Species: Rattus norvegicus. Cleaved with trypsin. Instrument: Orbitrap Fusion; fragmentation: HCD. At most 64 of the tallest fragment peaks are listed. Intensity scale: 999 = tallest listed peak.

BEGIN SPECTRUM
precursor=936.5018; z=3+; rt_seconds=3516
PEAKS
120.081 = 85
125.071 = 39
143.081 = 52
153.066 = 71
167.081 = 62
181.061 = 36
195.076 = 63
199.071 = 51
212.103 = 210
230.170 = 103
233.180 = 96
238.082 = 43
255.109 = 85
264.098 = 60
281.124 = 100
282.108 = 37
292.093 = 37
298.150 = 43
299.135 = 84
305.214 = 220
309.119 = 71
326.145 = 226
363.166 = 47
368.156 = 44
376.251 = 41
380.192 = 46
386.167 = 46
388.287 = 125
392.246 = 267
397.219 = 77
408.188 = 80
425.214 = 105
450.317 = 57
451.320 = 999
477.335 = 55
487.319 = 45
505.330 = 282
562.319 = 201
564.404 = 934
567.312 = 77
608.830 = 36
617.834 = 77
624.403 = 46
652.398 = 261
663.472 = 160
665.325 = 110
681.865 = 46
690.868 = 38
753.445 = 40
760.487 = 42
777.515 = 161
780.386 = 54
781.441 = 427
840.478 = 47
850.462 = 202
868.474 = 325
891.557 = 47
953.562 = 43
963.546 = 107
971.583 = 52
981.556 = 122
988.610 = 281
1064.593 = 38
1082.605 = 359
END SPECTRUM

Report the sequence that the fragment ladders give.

Precursor m/z 936.5018, charge 3+, neutral mass 2806.484 Da.

Reading the y ions from the C-terminus, with water plus a proton (19.018) as the start:
y1 451.320: +432.302 = K(+304.21)
y2 564.404: +113.084 = L/I
y3 663.472: +99.068 = V
y4 777.515: +114.043 = N
y5 891.557: +114.042 = N
y6 988.610: +97.053 = P
From the final y ion to the full peptide (MH+): 1818.88 = a gap of unknown composition

b-ion series, N-terminus onward, starting at 1.007 (a proton):
b1 392.246: +391.239 = S with the terminal +304.21
b2 505.330: +113.084 = L/I
b3 652.398: +147.068 = F
b4 781.441: +129.043 = E
b5 868.474: +87.033 = S
b6 981.556: +113.082 = L/I

From b 981.556, y 988.610 and the neutral mass: 838.33 = a gap of unknown composition

Partial sequence: [+304.2071]-SLFESL[838.33]PNNVLK[+304.2071]. Leu and Ile weigh the same, so both are written L.

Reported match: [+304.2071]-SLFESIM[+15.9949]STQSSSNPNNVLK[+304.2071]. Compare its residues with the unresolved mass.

- M[+15.9949]STQSSSN: calculated 838.313, observed 838.33
Peptide mass: 2806.467 Da (calculated).

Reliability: 90%
Fragment annotation:
immonium F: 120.081
internal-NP: 212.103
internal-SNP-H2O: 281.124
internal-SNP: 299.135
whole tag: 305.214
internal-NPN: 326.145
internal-SSNP: 386.167
b1: 392.246
internal-PNNV: 425.214
y1: 451.320
a2: 477.335
b2-H2O: 487.319
b2: 505.330
y2: 564.404
a3: 624.403
b3: 652.398
y3: 663.472
a4: 753.445
y4-NH3: 760.487
y4: 777.515
b4: 781.441
a5: 840.478
b5-H2O: 850.462
b5: 868.474
y5: 891.557
a6: 953.562
b6-H2O: 963.546
y6-NH3: 971.583
b6: 981.556
y6: 988.610
b7-CH4SO: 1064.593